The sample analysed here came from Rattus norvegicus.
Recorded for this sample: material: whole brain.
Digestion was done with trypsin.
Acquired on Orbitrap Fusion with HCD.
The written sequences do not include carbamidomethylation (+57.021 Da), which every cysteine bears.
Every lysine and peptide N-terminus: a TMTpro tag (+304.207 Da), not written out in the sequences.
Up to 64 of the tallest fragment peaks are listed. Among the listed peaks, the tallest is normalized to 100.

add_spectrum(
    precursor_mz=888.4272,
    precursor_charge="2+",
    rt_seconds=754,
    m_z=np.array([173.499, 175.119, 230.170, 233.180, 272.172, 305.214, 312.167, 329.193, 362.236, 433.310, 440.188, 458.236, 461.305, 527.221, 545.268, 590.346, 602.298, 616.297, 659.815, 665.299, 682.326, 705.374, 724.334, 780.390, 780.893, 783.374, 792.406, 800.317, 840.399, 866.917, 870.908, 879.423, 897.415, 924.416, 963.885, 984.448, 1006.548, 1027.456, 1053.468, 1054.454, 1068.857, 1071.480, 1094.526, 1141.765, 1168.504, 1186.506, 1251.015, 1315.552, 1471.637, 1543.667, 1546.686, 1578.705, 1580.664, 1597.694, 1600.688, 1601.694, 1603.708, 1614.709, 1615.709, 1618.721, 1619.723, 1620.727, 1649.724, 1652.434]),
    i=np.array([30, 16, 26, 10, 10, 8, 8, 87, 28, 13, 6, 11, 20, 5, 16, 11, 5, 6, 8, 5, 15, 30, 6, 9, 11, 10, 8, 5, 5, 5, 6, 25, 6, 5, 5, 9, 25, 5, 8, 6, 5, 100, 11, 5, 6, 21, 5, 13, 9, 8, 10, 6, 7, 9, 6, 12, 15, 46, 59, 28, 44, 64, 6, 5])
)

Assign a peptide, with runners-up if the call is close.
GVEDSSNTHSEGPR
Est. probability: 0.99

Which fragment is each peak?
175.12 y1 | 272.17 y2 | 329.19 y3 | 458.24 y4 | 545.27 y5 | 682.33 y6 | 783.37 y7 | 897.42 y8 | 984.45 y9 | 1071.48 y10 | 1186.51 y11 | 1315.55 y12 | 362.24 b1 | 461.31 b2 | 590.35 b3 | 705.37 b4 | 792.41 b5 | 1094.53 b8 | 616.30 b9++ | 659.82 b10++ | 724.33 b11++ | 312.17 y3-NH3 | 665.30 y6-NH3 | 1053.47 y10-H2O | 1054.45 y10-NH3 | 1168.50 y11-H2O | 433.31 a2 | 440.19 int. SNTH | 305.21 whole tag